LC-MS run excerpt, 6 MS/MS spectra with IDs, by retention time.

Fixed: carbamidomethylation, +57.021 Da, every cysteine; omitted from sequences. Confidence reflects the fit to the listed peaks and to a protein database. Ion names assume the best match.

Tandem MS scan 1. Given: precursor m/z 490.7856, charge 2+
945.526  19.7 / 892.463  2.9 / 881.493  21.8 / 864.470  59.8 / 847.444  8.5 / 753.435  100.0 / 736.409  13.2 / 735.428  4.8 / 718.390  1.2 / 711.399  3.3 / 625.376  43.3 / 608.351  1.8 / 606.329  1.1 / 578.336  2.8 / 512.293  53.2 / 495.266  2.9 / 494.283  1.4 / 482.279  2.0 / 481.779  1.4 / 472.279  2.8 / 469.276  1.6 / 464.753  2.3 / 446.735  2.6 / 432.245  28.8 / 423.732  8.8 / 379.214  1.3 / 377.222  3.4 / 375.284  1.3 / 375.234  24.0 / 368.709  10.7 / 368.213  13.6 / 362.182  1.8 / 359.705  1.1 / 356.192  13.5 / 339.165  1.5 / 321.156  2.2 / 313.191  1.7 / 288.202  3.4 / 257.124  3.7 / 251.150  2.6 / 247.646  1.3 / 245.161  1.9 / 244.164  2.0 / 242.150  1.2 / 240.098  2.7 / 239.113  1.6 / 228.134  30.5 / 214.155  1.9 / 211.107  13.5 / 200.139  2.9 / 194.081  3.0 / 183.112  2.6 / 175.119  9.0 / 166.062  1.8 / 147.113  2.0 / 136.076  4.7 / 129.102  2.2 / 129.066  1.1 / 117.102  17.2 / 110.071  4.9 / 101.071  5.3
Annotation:
| m/z | ion |
|---|---|
| 101.071 | immonium Q |
| 110.071 | immonium H |
| 175.119 | y1 |
| 200.139 | a2 |
| 211.107 | b2-NH3 |
| 214.155 | int. QL-CO |
| 228.134 | b2 |
| 242.150 | int. QL |
| 247.646 | y4-H2O++ |
| 251.150 | int. LH |
| 257.124 | int. QQ |
| 288.202 | y2 |
| 313.191 | y5++ |
| 339.165 | b3-NH3 |
| 356.192 | b3 |
| 368.213 | y6-H2O++ |
| 368.709 | y6-NH3++ |
| 375.234 | y3 |
| 377.222 | y6++ |
| 432.245 | y7-H2O++ |
| 469.276 | b4 |
| 481.779 | p-H2O++ |
| 494.283 | y4-H2O |
| 495.266 | y4-NH3 |
| 512.293 | y4 |
| 578.336 | a5 |
| 606.329 | b5 |
| 608.351 | y5-NH3 |
| 625.376 | y5 |
| 735.428 | y6-H2O |
| 736.409 | y6-NH3 |
| 753.435 | y6 |
| 864.470 | y7-NH3 |
| 881.493 | y7 |
Proposed peptide: VQQLHSLR (high, 99%)

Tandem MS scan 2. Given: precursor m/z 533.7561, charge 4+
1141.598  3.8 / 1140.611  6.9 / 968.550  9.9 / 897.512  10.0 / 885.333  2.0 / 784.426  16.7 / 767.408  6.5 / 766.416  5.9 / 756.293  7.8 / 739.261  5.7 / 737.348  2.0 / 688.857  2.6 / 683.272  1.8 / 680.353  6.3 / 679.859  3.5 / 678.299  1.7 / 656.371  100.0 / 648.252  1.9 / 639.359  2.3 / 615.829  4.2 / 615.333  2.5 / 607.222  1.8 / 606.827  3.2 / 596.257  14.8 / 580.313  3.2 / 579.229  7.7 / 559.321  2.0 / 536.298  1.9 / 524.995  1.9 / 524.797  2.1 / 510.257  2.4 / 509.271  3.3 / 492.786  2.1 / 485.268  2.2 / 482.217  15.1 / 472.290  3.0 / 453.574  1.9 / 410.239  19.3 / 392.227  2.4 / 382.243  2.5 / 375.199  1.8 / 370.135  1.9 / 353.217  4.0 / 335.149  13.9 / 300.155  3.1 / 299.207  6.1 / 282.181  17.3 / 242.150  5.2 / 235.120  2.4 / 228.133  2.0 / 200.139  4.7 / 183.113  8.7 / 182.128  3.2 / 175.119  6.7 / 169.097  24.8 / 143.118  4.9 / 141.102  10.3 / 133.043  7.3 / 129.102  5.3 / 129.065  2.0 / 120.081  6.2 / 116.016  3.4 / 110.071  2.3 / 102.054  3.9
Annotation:
| m/z | ion |
|---|---|
| 102.054 | immonium E |
| 110.071 | immonium H |
| 120.081 | immonium F |
| 133.043 | immonium C(cam) |
| 175.119 | y1 |
| 200.139 | a2 |
| 228.133 | b2 |
| 300.155 | int. GLE |
| 335.149 | y2 |
| 370.135 | y5-NH3++ |
| 482.217 | y3 |
| 492.786 | b9-H2O++ |
| 509.271 | b5-H2O |
| 510.257 | b5-NH3 |
| 536.298 | b10-H2O++ |
| 579.229 | y4-NH3 |
| 580.313 | b11-NH3++ |
| 596.257 | y4 |
| 615.333 | b12-H2O++ |
| 615.829 | b12-NH3++ |
| 679.859 | b13-H2O++ |
| 680.353 | b13-NH3++ |
| 688.857 | b13++ |
| 739.261 | y5-NH3 |
| 756.293 | y5 |
| 885.333 | y6 |
Proposed peptide: QVGLELKPHSSAECNFCR (fairly high, 90%)

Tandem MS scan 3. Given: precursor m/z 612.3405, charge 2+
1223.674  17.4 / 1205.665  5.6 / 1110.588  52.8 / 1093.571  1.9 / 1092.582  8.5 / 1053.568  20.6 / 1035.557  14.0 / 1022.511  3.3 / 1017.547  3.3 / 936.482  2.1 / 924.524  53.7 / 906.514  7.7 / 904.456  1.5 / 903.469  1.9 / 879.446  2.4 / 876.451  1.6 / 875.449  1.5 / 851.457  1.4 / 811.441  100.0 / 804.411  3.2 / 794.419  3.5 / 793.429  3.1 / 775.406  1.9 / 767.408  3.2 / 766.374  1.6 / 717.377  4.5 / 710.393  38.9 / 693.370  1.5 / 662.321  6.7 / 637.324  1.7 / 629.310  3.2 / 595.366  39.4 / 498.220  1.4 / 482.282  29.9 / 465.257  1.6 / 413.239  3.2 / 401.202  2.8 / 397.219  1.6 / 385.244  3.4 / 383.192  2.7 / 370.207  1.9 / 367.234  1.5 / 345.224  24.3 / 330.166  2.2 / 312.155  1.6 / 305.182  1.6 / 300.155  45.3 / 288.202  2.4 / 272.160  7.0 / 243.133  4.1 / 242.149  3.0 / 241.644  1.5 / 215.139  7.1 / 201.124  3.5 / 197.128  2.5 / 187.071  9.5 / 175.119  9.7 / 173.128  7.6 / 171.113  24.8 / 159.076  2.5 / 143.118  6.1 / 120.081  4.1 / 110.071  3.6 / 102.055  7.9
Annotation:
| m/z | ion |
|---|---|
| 102.055 | immonium E |
| 110.071 | immonium H |
| 143.118 | a2 |
| 159.076 | int. GE-CO |
| 171.113 | b2 |
| 175.119 | y1 |
| 187.071 | int. GE |
| 197.128 | int. LT-H2O |
| 215.139 | int. LT |
| 243.133 | int. EL |
| 272.160 | a3 |
| 288.202 | y2 |
| 300.155 | b3 |
| 312.155 | int. LTD-H2O |
| 330.166 | int. LTD |
| 345.224 | y3 |
| 385.244 | a4 |
| 397.219 | y7-H2O++ |
| 401.202 | int. GELT |
| 413.239 | b4 |
| 465.257 | y4-NH3 |
| 482.282 | y4 |
| 595.366 | y5 |
| 629.310 | b6 |
| 693.370 | y6-NH3 |
| 710.393 | y6 |
| 793.429 | y7-H2O |
| 794.419 | y7-NH3 |
| 811.441 | y7 |
| 906.514 | y8-H2O |
| 924.524 | y8 |
| 936.482 | b9 |
| 1035.557 | y9-H2O |
| 1053.568 | y9 |
| 1092.582 | y10-H2O |
| 1093.571 | y10-NH3 |
| 1110.588 | y10 |
| 1223.674 | p |
Proposed peptide: LGELTDLHGLR (high, 99%)

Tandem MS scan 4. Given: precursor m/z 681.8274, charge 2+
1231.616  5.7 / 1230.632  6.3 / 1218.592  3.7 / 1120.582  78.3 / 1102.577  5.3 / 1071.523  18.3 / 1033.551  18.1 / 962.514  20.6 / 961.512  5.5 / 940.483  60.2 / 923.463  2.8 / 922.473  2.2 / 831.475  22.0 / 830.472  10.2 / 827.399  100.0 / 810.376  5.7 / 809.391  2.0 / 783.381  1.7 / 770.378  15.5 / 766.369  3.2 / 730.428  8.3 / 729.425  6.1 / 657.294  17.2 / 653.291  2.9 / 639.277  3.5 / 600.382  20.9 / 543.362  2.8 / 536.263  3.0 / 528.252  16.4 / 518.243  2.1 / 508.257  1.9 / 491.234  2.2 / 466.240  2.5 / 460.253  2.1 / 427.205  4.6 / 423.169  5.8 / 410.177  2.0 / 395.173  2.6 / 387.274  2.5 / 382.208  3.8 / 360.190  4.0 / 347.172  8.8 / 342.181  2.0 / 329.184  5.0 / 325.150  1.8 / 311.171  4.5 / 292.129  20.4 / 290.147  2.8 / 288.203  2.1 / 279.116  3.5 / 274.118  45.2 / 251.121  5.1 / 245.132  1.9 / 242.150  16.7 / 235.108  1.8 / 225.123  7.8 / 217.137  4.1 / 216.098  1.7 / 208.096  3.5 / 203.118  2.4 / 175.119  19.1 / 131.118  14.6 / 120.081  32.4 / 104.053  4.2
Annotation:
| m/z | ion |
|---|---|
| 104.053 | immonium M |
| 120.081 | immonium F |
| 175.119 | y1 |
| 217.137 | int. ML-CO |
| 235.108 | int. SF |
| 245.132 | int. ML |
| 251.121 | int. FM-CO |
| 274.118 | b3-H2O |
| 279.116 | int. FM |
| 290.147 | y2 |
| 292.129 | b3 |
| 395.173 | a4 |
| 410.177 | y3-NH3 |
| 423.169 | b4 |
| 427.205 | y3 |
| 518.243 | b5-H2O |
| 528.252 | y4 |
| 657.294 | y5 |
| 770.378 | y6 |
| 809.391 | y7-H2O |
| 810.376 | y7-NH3 |
| 827.399 | y7 |
| 922.473 | y8-H2O |
| 923.463 | y8-NH3 |
| 940.483 | y8 |
| 1071.523 | y9 |
| 1218.592 | y10 |
Proposed peptide: GSFMLGLETHDR (high, 99%)

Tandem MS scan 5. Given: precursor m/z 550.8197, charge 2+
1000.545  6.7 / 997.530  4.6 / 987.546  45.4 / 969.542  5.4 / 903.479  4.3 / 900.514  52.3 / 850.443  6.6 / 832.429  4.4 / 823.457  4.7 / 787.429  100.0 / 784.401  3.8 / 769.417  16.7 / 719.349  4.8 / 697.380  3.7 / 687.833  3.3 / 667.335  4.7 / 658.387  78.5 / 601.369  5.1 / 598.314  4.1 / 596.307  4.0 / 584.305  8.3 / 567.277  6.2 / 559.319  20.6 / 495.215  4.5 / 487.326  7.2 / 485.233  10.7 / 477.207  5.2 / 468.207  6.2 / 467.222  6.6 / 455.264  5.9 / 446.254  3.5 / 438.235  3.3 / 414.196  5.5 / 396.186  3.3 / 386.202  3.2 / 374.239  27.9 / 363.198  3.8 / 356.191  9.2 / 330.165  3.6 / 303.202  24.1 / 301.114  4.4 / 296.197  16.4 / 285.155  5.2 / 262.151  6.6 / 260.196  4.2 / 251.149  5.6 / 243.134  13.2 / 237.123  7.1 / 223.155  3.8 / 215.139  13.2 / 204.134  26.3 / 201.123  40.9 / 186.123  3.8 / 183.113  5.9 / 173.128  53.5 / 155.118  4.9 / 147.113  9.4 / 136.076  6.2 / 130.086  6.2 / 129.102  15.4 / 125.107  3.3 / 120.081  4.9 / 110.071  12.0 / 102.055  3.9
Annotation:
| m/z | ion |
|---|---|
| 102.055 | immonium E |
| 129.102 | y1-H2O |
| 130.086 | y1-NH3 |
| 147.113 | y1 |
| 173.128 | a2 |
| 183.113 | b2-H2O |
| 186.123 | y2-H2O |
| 201.123 | b2 |
| 204.134 | y2 |
| 215.139 | int. IE-CO |
| 243.134 | int. IE |
| 285.155 | int. GNI |
| 296.197 | b3-H2O |
| 301.114 | int. EGN |
| 303.202 | y3 |
| 330.165 | int. SIE |
| 356.191 | int. GNIA |
| 374.239 | y4 |
| 414.196 | int. IEGN |
| 487.326 | y5 |
| 596.307 | b6-H2O |
| 601.369 | y6 |
| 658.387 | y7 |
| 769.417 | y8-H2O |
| 787.429 | y8 |
| 900.514 | y9 |
| 969.542 | y10-H2O |
| 987.546 | y10 |
Proposed peptide: LSIEGNIAVGK (high, 99%)

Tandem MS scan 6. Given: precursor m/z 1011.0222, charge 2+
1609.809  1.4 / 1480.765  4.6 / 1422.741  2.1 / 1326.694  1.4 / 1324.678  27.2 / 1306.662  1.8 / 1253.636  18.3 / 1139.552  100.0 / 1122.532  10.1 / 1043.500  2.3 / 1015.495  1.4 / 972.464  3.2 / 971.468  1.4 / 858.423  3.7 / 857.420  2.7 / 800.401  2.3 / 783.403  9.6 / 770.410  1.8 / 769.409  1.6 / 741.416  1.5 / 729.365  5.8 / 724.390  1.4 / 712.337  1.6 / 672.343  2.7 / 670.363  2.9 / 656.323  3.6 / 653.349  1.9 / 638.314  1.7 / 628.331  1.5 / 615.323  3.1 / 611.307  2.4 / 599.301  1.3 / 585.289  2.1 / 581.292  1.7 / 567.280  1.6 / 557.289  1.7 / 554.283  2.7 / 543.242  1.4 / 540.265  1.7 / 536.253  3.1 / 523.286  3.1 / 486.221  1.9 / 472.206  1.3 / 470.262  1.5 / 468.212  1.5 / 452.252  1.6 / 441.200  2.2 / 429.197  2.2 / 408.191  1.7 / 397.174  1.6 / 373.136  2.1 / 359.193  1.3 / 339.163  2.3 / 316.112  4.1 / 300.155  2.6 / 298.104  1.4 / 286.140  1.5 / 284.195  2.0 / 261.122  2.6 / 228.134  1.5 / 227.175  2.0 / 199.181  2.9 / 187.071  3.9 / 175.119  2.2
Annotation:
| m/z | ion |
|---|---|
| 175.119 | y1 |
| 187.071 | int. GE |
| 199.181 | a2 |
| 227.175 | b2 |
| 228.134 | int. GVA |
| 284.195 | b3 |
| 286.140 | int. EGV |
| 298.104 | int. GEE-H2O |
| 300.155 | int. LGE |
| 316.112 | int. GEE |
| 373.136 | int. GEEG |
| 429.197 | int. LGEE |
| 581.292 | b6-H2O |
| 599.301 | b6 |
| 615.323 | y7 |
| 672.343 | y8 |
| 712.337 | y9-NH3 |
| 729.365 | y9 |
| 741.416 | a8 |
| 769.409 | b8 |
| 800.401 | y10 |
| 857.420 | y11 |
| 971.468 | y12 |
| 1122.532 | y14-NH3 |
| 1139.552 | y14 |
| 1306.662 | y16-NH3 |
| 1422.741 | y17 |
Proposed peptide: LLGEEGVALPANGAGGPGGASAR (fairly high, 95%)

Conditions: Sample details: material: cells. Digestion protease: trypsin. The mass spectrometer was Orbitrap Fusion Lumos.